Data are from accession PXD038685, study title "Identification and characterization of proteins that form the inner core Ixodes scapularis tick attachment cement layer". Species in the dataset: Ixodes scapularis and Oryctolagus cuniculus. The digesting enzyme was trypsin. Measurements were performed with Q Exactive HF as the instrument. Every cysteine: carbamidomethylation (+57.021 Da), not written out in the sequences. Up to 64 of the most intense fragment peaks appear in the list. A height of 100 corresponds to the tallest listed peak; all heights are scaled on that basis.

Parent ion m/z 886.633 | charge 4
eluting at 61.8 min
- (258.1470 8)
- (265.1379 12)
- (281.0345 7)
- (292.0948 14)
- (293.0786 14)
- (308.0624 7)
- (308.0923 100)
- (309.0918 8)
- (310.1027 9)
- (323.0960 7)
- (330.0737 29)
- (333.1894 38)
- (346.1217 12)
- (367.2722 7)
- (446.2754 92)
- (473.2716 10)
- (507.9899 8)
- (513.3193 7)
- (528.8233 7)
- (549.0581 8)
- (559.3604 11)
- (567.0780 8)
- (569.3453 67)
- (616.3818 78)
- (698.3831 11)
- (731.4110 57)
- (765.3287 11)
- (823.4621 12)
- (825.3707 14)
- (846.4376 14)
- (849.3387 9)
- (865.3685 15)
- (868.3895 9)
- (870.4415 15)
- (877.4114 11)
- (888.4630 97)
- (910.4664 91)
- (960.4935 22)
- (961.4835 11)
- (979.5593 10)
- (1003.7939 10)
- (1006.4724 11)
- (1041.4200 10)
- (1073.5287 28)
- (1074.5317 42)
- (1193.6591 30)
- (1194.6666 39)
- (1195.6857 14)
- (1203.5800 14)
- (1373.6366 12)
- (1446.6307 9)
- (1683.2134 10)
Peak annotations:
ion	m/z
y3 +TGR	333.19
y4 +I	446.28
y5 +I	559.36
y6 +G	616.38
y7 +D	731.41
y8 +D	846.44
y10 +NN	1074.53
y11 +E	1203.58
b3-NH3	310.10
b19-NH3++	1041.42
Candidate peptides:
  NPDGSTTHM(+15.99)ESSSWGHSHFNQENNDDGIITGR [strong]
Explained intensity: 30%
Bonds covered: 8 of 31
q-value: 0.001
Observed mass: 3542.503 Da